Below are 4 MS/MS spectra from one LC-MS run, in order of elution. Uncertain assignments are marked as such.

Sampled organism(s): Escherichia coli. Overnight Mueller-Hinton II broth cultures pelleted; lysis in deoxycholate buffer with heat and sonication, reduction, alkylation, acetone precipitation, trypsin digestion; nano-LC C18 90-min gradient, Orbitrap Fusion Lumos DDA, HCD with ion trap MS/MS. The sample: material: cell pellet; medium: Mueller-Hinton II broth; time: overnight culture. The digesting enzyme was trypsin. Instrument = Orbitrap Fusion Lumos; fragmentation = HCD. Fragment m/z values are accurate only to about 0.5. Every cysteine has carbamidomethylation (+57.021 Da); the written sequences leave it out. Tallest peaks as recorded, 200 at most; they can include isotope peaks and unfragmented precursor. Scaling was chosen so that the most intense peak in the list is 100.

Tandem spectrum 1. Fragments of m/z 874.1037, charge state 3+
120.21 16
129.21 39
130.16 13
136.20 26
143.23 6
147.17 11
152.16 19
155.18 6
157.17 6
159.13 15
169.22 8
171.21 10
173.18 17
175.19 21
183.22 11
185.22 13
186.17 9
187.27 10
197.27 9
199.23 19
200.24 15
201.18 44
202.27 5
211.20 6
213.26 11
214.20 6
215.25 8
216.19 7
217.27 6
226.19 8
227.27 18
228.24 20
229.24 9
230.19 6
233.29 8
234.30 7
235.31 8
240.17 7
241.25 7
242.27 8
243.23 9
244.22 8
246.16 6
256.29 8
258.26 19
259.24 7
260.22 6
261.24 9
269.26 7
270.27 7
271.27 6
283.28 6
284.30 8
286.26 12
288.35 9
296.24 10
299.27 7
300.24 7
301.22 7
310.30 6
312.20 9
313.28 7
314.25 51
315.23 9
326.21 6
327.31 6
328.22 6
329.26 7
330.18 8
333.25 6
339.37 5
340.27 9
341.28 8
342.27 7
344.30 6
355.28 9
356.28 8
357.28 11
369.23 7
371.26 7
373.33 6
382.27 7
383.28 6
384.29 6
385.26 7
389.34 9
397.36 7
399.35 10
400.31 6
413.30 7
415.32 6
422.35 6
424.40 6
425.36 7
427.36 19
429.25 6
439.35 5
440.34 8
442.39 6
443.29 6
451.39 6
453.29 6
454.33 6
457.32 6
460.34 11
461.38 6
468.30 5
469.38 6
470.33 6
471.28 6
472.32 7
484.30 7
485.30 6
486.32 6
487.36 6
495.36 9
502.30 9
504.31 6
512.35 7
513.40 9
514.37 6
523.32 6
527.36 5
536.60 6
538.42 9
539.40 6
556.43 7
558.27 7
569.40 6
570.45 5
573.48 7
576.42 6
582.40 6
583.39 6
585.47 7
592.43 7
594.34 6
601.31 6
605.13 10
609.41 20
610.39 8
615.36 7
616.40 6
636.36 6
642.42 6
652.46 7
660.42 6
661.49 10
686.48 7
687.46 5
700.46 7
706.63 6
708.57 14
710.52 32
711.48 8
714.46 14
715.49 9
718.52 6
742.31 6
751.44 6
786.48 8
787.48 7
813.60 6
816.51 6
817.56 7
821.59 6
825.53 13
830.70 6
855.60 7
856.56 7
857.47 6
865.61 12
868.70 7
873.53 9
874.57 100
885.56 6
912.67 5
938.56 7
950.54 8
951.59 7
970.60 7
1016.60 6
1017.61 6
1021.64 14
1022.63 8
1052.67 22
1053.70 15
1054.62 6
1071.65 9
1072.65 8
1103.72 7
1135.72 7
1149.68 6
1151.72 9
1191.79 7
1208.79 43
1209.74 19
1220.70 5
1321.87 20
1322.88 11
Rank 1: WVKVEGWEN(+0.98)AEAAKAEIVASFER
Estimated confidence: about even
Other possibilities: WVKVEGWENAEAAKAEIVASFER isolated at M+1, less likely
The extra dalton could be deamidation or an isotope peak.
Fragment annotation for the leading candidate: 120.21 [immonium F] | 159.13 [immonium W] | 175.19 [y1] | 258.26 [a2] | 286.26 [b2 or y2-H2O] | 451.39 [y3] | 513.40 [b4] | 538.42 [y4] | 609.41 [y5] | 610.39 [y5 M+1] | 642.42 [b5] | 708.57 [y6] | 821.59 [y7] | 885.56 [b7] | 950.54 [y8] | 1021.64 [y9] | 1022.63 [y9 M+1] | 1149.68 [y10] | 1220.70 [y11]

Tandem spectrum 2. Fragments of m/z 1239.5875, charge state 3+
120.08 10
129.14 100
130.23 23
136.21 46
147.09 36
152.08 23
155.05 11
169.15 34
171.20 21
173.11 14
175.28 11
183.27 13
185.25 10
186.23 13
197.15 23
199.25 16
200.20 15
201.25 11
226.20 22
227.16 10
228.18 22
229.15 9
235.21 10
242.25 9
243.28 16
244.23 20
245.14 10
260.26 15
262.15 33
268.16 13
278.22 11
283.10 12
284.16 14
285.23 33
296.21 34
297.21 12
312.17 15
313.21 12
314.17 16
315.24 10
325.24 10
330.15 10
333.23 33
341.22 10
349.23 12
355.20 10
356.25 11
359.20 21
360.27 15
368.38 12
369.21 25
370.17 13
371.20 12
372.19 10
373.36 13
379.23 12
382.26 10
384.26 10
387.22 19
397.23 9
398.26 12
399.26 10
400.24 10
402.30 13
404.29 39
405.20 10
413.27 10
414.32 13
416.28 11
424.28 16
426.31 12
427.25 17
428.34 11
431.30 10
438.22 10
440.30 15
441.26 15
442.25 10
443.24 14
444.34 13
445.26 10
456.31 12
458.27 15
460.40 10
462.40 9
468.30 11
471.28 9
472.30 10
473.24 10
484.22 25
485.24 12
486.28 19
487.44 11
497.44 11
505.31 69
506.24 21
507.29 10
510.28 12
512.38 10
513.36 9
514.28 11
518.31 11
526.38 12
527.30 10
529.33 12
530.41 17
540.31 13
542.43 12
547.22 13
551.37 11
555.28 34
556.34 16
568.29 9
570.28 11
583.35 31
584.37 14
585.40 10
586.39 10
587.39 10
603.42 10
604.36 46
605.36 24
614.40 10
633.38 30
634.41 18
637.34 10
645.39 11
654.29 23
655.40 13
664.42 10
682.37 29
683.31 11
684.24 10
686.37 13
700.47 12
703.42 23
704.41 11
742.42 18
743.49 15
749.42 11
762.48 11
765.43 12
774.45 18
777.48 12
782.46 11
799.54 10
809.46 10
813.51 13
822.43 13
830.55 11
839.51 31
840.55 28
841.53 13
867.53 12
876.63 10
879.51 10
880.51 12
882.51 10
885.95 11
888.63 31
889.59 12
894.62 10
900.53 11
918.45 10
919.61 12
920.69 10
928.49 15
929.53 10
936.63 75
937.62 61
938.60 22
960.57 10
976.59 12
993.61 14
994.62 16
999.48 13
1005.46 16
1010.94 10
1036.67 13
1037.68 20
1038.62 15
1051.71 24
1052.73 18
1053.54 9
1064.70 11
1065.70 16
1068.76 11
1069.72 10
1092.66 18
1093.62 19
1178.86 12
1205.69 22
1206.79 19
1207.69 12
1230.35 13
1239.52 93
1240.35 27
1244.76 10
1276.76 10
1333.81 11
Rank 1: CDKPVVMVGAM(+15.99)R(+0.98)PSTSMSADGPFNLYNAVVTAADK
Estimated confidence: less likely
Other possibilities: CDKPVVM(+15.99)VGAMRPSTSMSADGPFN(+0.98)LYNAVVTAADK, less likely
The fragments leave the site open.
Fragment annotation for the leading candidate: 120.08 [immonium F] | 129.14 [y1-H2O] | 136.21 [immonium Y] | 147.09 [y1] | 262.15 [y2] | 333.23 [y3] | 387.22 [b3-NH3 or y4-NH3] | 404.29 [y4] | 405.20 [y4 M+1] | 505.31 [y5] | 506.24 [y5 M+1] | 604.36 [y6] | 605.36 [y6 M+1] | 703.42 [y7] | 704.41 [y7 M+1] | 774.45 [y8] | 888.63 [y9] | 889.59 [y9 M+1] | 976.59 [b18 2+] | 1178.86 [y23 2+] | 1333.81 [b25 2+]

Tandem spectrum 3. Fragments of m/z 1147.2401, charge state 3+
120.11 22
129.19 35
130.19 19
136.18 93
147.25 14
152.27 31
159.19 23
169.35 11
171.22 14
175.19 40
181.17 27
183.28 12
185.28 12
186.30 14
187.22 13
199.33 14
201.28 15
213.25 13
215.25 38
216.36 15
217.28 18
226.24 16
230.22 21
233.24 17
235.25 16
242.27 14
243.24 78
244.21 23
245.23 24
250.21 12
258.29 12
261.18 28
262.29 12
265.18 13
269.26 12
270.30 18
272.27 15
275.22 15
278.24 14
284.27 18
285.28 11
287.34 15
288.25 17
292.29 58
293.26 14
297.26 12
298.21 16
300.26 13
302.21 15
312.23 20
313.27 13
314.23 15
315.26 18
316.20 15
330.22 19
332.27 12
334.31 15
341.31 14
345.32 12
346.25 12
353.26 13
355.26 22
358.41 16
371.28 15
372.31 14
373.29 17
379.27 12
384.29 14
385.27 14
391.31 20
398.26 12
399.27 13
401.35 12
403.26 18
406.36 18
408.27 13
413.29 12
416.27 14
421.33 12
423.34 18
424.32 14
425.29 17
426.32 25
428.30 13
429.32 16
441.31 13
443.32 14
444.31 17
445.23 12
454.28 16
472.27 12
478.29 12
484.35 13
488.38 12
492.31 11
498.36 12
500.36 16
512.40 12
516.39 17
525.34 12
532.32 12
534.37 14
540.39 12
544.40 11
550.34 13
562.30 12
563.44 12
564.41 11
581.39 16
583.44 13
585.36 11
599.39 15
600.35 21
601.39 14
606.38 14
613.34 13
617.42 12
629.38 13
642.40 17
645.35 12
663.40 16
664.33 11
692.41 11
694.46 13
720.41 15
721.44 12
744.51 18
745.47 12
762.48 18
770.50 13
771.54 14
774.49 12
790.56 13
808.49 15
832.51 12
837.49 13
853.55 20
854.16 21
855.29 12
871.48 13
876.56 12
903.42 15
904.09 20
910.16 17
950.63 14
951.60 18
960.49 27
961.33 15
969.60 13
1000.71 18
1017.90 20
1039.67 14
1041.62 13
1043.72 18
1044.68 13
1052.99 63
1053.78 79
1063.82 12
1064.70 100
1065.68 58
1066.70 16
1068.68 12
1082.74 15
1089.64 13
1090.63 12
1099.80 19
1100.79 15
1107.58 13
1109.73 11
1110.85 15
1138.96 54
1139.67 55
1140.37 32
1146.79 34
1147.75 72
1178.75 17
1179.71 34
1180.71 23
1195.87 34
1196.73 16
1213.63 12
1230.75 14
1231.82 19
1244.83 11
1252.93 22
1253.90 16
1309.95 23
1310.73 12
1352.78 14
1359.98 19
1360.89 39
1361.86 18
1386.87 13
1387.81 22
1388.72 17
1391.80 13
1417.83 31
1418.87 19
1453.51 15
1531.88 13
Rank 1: not identified

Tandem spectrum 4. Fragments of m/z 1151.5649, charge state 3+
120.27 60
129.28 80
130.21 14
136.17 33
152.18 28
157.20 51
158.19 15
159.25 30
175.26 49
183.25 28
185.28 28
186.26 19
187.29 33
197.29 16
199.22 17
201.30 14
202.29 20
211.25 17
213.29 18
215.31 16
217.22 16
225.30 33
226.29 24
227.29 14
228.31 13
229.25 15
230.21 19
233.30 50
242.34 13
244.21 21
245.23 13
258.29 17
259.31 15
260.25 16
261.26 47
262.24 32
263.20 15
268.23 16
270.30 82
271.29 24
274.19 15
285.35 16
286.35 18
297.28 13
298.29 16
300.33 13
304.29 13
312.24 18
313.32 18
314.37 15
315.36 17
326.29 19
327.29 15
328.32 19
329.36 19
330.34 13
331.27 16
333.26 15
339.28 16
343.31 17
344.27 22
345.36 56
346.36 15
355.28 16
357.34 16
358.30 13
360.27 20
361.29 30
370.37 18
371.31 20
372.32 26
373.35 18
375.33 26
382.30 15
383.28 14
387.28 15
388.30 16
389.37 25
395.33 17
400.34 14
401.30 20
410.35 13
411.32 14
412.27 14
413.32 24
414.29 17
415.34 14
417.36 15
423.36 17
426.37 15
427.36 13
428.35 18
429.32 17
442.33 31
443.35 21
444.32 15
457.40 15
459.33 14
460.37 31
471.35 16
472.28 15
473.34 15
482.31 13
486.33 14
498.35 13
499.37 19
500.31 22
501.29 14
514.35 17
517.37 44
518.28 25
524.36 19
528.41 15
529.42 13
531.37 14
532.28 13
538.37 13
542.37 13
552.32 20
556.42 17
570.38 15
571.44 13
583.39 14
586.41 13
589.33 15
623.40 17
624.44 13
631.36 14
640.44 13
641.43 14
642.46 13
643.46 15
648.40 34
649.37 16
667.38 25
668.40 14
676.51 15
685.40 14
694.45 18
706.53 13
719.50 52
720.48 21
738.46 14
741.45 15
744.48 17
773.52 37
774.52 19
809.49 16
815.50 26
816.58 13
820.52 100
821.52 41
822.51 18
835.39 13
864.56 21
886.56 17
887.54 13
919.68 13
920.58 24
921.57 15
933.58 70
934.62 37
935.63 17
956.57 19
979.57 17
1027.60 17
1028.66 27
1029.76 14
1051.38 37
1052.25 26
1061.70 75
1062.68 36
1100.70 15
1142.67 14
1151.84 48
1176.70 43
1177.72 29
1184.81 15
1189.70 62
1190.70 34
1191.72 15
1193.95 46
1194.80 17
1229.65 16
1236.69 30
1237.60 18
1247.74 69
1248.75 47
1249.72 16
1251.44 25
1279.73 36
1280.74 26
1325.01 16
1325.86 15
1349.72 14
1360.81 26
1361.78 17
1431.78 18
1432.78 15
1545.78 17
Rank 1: GVLFNSGEFN(+0.98)GLDHEAAFNAIADKLTAMGVGER isolated at M+1
Estimated confidence: about even
Other possibilities: GVLFNSGEFNGLDHEAAFNAIADKLTAMGVGER isolated at M+2, less likely; GVLFN(+0.98)SGEFNGLDHEAAFNAIADKLTAMGVGER isolated at M+1, less likely
The extra dalton could be deamidation or an isotope peak.
Fragment annotation for the leading candidate: 120.27 [immonium F] | 129.28 [a2] | 157.20 [b2] | 175.26 [y1] | 270.30 [b3] | 304.29 [y2] | 343.31 [y3-H2O] | 344.27 [y3-NH3] | 361.29 [y3] | 417.36 [b4] | 460.37 [y4] | 499.37 [y5-H2O] | 500.31 [y5-NH3] | 514.35 [b5-NH3] | 517.37 [y5] | 531.37 [b5] | 631.36 [y6-NH3] | 648.40 [y6] | 649.37 [y6 M+1] | 719.50 [y7] | 720.48 [y7 M+1] | 773.52 [y15 2+] | 820.52 [y8] | 821.52 [y8 M+1] | 933.58 [y9] | 934.62 [y9 M+1] | 1051.38 [y20 2+] | 1061.70 [y10] | 1062.68 [y10 M+1] | 1176.70 [y11] | 1177.72 [y11 M+1] | 1193.95 [y23 2+] | 1236.69 [b12] | 1237.60 [b12 M+1] | 1247.74 [y12] | 1248.75 [y12 M+1] | 1251.44 [y24 2+ or b24-H2O 2+] | 1360.81 [y13] | 1361.78 [y13 M+1] | 1431.78 [y14] | 1432.78 [y14 M+1]